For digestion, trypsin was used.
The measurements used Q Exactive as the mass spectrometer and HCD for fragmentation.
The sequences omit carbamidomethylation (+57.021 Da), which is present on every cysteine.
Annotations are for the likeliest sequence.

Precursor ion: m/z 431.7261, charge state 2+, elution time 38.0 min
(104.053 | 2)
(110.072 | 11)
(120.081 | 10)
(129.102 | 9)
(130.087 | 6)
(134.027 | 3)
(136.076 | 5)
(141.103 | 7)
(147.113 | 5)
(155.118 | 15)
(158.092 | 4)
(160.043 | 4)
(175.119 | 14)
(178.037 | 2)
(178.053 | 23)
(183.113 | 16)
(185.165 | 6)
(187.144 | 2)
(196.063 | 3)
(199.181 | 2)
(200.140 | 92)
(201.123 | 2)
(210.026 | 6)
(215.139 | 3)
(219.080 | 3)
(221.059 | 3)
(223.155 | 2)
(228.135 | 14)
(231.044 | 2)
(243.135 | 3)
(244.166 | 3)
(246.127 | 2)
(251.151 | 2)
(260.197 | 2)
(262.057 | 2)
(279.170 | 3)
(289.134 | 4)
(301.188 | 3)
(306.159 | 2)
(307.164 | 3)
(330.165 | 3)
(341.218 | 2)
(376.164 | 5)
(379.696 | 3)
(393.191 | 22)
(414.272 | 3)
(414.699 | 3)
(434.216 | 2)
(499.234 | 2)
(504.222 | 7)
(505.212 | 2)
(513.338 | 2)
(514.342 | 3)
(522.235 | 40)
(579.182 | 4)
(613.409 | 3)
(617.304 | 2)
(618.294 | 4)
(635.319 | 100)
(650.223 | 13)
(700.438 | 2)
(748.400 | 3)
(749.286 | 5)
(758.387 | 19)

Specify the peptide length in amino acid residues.
It has 7 residues.

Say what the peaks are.
- 175.12: y1
- 306.16: y2
- 393.19: y3
- 522.24: y4
- 635.32: y5
- 748.40: y6
- 228.14: b2
- 341.22: b3
- 158.09: y1-17
- 289.13: y2-17
- 376.16: y3-17
- 504.22: y4-18
- 505.21: y4-17
- 617.30: y5-18
- 618.29: y5-17
- 200.14: a2
- 215.14: internal IE-28
- 219.08: internal SM
- 243.14: internal IE
- 330.17: internal IES
- 104.05: immonium M

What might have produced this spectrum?
NIIESMR (confidence 0.99)

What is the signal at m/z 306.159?
m/z 306.159 is identified as y2, representing the last 2 residues (MR), charge 1+.

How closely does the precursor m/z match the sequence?
Expected m/z 431.7262; deviation -0.2 ppm.

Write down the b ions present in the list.
b2 and b3.

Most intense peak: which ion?
m/z 635.319 is assigned as y5, that is, the last 5 residues (IESMR), charge 1+.